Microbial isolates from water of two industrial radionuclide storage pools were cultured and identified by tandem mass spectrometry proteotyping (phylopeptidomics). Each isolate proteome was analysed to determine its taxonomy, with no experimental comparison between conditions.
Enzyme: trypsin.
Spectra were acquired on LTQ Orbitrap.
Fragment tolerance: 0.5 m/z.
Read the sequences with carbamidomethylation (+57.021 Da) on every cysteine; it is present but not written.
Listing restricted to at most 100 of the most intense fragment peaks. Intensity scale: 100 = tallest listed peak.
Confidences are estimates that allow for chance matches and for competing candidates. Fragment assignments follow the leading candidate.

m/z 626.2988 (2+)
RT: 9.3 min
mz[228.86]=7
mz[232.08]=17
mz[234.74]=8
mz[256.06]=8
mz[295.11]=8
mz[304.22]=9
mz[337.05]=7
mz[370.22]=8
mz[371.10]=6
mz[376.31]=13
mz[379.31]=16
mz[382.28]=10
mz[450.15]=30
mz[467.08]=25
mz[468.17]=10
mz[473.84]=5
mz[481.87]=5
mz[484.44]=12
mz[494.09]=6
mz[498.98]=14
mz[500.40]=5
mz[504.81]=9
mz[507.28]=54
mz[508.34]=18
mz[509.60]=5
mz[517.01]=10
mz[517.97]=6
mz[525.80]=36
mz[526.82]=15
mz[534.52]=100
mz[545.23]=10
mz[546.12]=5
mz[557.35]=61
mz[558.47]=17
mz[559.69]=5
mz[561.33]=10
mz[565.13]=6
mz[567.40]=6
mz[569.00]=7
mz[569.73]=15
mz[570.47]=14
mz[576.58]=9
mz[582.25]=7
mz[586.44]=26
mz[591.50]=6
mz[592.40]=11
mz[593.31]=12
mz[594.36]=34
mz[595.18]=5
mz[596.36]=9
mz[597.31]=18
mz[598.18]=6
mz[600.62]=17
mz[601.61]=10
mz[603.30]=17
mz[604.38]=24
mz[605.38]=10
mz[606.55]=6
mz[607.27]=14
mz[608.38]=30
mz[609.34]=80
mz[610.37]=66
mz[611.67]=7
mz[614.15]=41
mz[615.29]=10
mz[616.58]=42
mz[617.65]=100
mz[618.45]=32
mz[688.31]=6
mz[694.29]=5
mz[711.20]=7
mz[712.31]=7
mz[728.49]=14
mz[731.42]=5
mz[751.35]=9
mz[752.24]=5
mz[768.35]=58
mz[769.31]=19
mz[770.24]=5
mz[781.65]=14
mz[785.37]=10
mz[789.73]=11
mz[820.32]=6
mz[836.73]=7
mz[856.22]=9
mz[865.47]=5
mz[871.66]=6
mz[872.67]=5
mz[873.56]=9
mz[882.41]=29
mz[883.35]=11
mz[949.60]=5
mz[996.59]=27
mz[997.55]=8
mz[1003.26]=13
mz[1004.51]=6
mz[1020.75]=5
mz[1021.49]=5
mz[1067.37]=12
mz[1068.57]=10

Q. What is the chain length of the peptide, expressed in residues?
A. Residues: 12.

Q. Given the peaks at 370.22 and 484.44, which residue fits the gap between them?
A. The match is asparagine (N): gap 114.22, residue mass 114.04.

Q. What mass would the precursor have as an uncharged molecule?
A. Neutral mass = 2 × (m/z − 1.00728) = 1250.583 Da.

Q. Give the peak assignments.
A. 232.08 y(2) +GR | 379.31 y(3) +M[Oxidation] | 450.15 y(4) +A | 507.28 y(5) +G | 768.35 y(7) +FN | 882.41 y(8) +N | 996.59 y(9) +N | 498.98 y(9)++ | 1067.37 y(10) +A | 534.52 y(10)++ | 569.73 y(11)++ +A | 256.06 b(3) +LAA | 370.22 b(4) +N | 484.44 b(5) +N | 873.56 b(9) | 751.35 y(7)-NH3 | 865.47 y(8)-NH3 | 785.37 b(8)-NH3 | 617.65 prec-H2O++ | 508.34 y(5) iso1 | 752.24 y(7)-NH3 iso1 | 769.31 y(7) iso1 | 883.35 y(8) iso1 | 997.55 y(9) iso1 | 1068.57 y(10) iso1

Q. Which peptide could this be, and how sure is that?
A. LAANNFNGAM[Oxidation]GR
P(correct): 99%
Competing matches: none in contention

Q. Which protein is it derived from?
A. Succinyl-CoA:3-ketoacid-coenzyme A transferase (LEL_01392, A0A168KL61, Akanthomyces lecanii), residues 220 to 231.